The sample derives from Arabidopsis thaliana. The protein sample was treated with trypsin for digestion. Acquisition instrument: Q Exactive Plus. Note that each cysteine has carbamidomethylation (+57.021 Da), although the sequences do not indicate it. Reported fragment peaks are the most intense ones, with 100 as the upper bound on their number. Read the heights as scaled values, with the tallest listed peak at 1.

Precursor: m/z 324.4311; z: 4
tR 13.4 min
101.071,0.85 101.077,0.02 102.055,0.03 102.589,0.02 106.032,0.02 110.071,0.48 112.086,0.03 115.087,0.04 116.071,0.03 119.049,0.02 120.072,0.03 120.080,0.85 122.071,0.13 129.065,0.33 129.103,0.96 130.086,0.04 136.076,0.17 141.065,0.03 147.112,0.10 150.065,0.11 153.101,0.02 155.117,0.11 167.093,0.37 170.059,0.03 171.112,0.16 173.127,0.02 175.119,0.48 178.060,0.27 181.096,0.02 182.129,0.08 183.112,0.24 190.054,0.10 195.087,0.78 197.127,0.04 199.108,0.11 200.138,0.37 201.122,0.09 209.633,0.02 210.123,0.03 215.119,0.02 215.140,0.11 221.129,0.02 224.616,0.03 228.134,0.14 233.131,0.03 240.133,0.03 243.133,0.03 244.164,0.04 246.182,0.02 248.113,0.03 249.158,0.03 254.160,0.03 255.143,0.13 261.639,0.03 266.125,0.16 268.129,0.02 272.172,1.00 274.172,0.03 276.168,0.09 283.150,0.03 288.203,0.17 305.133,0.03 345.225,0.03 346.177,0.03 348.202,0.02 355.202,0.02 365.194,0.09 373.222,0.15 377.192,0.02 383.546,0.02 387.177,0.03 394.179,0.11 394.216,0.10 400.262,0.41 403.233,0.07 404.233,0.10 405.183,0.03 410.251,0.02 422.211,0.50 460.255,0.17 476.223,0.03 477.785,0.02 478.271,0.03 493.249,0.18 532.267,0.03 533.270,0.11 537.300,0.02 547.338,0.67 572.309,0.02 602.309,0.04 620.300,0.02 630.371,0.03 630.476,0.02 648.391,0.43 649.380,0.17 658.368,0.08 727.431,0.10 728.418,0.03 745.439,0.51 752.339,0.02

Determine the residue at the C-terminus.
Residue: arginine (R).

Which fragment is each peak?
y1 = 175.119; y2 = 272.172; y3 = 400.262; y4 = 547.338; y4++ = 274.172; y5 = 648.391; y6 = 745.439; y6++ = 373.222; b2 = 129.065; y2-H2O = 254.160; y2-NH3 = 255.143; y5-H2O = 630.371; y6-H2O = 727.431; y6-NH3 = 728.418; y8-H2O++ = 477.785; y8-NH3++ = 478.271; b4-H2O = 305.133; b6-H2O = 532.267; a2 = 101.071; internal GH-CO = 167.093; internal PT-CO = 171.112; internal PT-H2O = 181.096; internal GH = 195.087; internal VP = 197.127; internal PT = 199.108; internal QV-CO = 200.138; internal QV = 228.134; internal HQ = 266.125; internal PTF = 346.177; internal HQV = 365.194; imm H = 110.071; imm R-NH3 = 112.086; imm F = 120.080

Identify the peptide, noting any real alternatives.
GAGHQVPTFKPR (prob. 99%)

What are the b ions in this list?
b2.

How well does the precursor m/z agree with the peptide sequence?
The computed m/z is 324.4308; the error is therefore +0.8 ppm.